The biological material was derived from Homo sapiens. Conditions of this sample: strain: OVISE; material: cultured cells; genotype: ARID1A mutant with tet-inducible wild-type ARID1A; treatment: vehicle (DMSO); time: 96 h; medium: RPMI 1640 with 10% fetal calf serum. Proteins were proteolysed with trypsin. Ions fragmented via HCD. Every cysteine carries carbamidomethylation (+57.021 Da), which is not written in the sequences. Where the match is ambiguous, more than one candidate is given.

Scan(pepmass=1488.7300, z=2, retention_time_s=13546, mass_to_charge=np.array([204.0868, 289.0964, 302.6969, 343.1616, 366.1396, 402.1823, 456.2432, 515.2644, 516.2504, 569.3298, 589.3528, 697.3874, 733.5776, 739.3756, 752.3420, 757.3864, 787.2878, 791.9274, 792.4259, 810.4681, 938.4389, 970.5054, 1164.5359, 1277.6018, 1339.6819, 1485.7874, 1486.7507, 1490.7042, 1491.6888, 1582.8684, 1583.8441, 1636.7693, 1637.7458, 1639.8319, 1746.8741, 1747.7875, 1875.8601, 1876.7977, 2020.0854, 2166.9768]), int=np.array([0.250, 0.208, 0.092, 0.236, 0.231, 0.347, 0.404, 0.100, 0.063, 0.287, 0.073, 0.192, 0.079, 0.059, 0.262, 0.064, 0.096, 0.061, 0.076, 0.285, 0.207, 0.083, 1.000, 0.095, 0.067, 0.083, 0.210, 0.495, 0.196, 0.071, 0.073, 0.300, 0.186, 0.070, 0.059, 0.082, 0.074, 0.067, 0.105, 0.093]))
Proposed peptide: DVQLLQLCLQQFPDIPESVTCACLK picked at isotope +1, 0.50; or DVQLLQLCLQ[Deamidated]QFPDIPESVTCACLK, 0.20; or DVQLLQLCLQQ[Deamidated]FPDIPESVTCACLK, 0.20
From protein: Nucleolar protein 11 (NOL11, Q9H8H0) | Protein's organism: Homo sapiens
Ion assignments, taking the likeliest candidate:
mz,ion
343.1616,b3
402.1823,internal QLC
456.2432,b4
515.2644,internal LQLC
569.3298,b5
697.3874,b6
752.3420,y6
810.4681,b7
938.4389,y8
970.5054,b8
1164.5359,y10
1277.6018,y11
1339.6819,b11
1486.7507,b12
1583.8441,b13
1636.7693,y14
1747.7875,y15-NH3
1875.8601,y16-NH3